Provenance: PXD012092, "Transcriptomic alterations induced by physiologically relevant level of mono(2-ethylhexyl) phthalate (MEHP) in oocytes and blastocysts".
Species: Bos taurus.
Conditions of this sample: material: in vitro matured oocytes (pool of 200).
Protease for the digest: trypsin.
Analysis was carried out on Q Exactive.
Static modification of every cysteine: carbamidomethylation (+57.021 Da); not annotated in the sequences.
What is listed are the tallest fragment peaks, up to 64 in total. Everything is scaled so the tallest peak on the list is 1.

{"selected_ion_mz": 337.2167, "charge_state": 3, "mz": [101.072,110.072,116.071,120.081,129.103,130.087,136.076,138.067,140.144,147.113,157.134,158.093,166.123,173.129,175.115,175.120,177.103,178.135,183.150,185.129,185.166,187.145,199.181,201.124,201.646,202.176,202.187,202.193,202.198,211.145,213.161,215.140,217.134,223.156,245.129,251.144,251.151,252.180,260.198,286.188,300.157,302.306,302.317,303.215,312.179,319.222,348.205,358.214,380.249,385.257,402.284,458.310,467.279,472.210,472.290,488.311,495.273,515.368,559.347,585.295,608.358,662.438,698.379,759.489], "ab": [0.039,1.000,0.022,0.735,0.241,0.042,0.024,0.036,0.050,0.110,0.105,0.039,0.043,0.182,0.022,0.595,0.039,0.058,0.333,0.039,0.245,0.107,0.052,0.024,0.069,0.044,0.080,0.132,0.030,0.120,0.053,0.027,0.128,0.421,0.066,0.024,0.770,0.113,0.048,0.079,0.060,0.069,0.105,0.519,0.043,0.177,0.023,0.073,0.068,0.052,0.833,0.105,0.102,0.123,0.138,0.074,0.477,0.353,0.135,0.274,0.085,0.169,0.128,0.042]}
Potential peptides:
1. HLPFLVKR	confident
PTMs: none | Calculated mass: 1008.6233 Da | Backbone bonds with an ion: 6 of 7 | Organism: Bos taurus | Neutral mass: 1008.628 Da
Peak identities: 110.072 (imm(H)), 120.081 (imm(F)), 158.093 (y1-17), 175.120 (y1), 183.150 (internal LP-28), 185.166 (internal LV-28), 201.646 (y3^2), 211.145 (internal LP), 213.161 (internal LV), 217.134 (internal PF-28), 223.156 (a2), 245.129 (internal PF), 251.151 (b2), 286.188 (y2-17), 303.215 (y2), 348.205 (b3), 358.214 (internal LPF), 380.249 (y6^2), 385.257 (y3-17), 402.284 (y3), 467.279 (a4), 495.273 (b4), 515.368 (y4), 608.358 (b5), 662.438 (y5), 759.489 (y6)